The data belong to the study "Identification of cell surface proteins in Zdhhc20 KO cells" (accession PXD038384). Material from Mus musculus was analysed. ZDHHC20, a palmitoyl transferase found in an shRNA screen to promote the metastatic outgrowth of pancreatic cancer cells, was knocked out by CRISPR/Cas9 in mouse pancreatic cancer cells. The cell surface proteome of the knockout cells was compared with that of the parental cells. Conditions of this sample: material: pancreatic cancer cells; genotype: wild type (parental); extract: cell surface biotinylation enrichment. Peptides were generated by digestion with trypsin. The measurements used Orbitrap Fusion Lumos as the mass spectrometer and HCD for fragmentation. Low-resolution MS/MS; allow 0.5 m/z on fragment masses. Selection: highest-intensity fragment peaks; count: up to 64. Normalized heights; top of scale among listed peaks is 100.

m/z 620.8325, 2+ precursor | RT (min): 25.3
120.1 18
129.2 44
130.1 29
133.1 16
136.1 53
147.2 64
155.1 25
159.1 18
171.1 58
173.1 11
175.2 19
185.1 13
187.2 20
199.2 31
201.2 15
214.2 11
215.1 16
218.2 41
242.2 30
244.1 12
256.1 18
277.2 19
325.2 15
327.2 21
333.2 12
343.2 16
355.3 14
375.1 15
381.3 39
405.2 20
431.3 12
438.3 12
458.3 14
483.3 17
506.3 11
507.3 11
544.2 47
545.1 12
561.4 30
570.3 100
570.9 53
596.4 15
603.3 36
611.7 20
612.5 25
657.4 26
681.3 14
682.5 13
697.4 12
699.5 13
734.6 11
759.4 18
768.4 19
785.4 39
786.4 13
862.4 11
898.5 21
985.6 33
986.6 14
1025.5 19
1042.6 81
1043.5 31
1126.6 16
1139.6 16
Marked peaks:
147.2: y1
218.2: y2
381.3: y3
544.2: y4
657.4: y5
785.4: y6
898.5: y7
985.6: y8
1042.6: y9
1139.6: y10
570.3: y10++
199.2: b2
256.1: b3
343.2: b4
697.4: b7
129.2: y1-H2O
201.2: y2-NH3
768.4: y6-NH3
325.2: b4-H2O
438.3: b5-H2O
171.1: a2
136.1: Y immonium
545.1: y4 M+1
786.4: y6 M+1
986.6: y8 M+1
1043.5: y9 M+1
Proposed peptide: TPGSIQLYYAK (confidence 0.99)
Molecular formula: C58H89N13O17
Calculated mass: 1239.6499 Da
Precursor error: +0.4 ppm
Intensity explained: 55%
Backbone bonds with an ion: 10 of 10
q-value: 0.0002
Protein: Growth hormone receptor (Ghr, P16882)
Position in protein: 78-88
Taxon: Mus musculus